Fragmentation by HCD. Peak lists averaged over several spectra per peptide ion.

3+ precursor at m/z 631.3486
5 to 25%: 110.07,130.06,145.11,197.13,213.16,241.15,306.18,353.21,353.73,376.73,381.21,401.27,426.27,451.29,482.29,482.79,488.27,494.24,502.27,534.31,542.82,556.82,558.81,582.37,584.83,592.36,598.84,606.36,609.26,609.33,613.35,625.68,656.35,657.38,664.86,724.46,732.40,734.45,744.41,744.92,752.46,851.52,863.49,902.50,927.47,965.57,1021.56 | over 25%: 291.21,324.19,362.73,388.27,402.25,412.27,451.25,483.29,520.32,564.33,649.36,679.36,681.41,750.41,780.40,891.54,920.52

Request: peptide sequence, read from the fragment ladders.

With m/z 631.3486 and charge 3+, the precursor has a neutral mass of 1891.024 Da.

From the C-terminus, the y series, with water plus one proton (19.018) as its origin:
y1 291.21: +272.19 = K(+144.10)
y 451.25: +160.04 = a gap that could be C + G
y 564.33: +113.08 = L/I
y 679.36: +115.03 = D
y 780.40: +101.04 = T
y 927.47: +147.07 = F
Spacing between the final y ion and MH+: 964.56 = an open gap

We read the b series from the N-terminus, starting from a proton (1.007):
b 752.46: +751.45 = an open gap
b 851.52: +99.06 = V
b 965.57: +114.05 = N

These singly charged ions give only part of the sequence: [751.45 Da]VNFTDL[160.04 Da]K[iTRAQ4plex]. Read L as L or I.

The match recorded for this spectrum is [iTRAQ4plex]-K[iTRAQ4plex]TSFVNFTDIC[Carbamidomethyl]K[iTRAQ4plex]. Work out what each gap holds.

The gap of 751.45 is [iTRAQ4plex]-K[iTRAQ4plex]TSF, calculated 751.447.
The gap of 160.04 is C[Carbamidomethyl], calculated 160.031.
Total: 1891.024 Da calculated, 1891.024 Da from the precursor.

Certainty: 99%
Fragment ions: [(145.11, "tag ion"), (291.21, "y1"), (376.73, "b4++"), (426.27, "b5++"), (451.25, "y2"), (483.29, "b6++"), (556.82, "b7++"), (564.33, "y3"), (598.84, "b8-NH3++"), (625.68, "precursor-NH3+++"), (656.35, "b9-NH3++"), (664.86, "b9++"), (679.36, "y4"), (724.46, "a4"), (734.45, "b4-H2O"), (752.46, "b4"), (780.40, "y5"), (851.52, "b5"), (927.47, "y6"), (965.57, "b6")]